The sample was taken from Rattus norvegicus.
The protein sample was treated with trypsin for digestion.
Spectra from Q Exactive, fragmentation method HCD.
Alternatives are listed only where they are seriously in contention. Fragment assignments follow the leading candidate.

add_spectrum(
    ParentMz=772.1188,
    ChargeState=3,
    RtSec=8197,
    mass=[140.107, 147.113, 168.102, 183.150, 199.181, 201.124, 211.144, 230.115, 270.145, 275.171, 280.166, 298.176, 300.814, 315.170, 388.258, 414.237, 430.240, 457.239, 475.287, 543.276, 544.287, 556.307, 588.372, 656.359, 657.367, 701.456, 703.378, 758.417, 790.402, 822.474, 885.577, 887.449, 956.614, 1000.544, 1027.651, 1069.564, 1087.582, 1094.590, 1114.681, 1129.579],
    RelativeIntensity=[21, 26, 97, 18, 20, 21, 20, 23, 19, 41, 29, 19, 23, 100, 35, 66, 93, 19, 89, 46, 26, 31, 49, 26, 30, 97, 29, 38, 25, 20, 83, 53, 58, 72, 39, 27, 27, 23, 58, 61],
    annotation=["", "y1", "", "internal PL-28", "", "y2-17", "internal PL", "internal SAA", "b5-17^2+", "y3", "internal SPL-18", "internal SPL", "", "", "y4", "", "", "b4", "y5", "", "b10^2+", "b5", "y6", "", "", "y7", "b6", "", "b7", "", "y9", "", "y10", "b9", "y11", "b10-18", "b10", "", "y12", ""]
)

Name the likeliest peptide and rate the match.
DKNVVFSPLSISAALAILSLGAK - 0.99

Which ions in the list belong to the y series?
y1, y3, y4, y5, y6, y7, y9, y10, y11 and y12.

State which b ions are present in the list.
b4, b5, b6, b7, b9 and b10.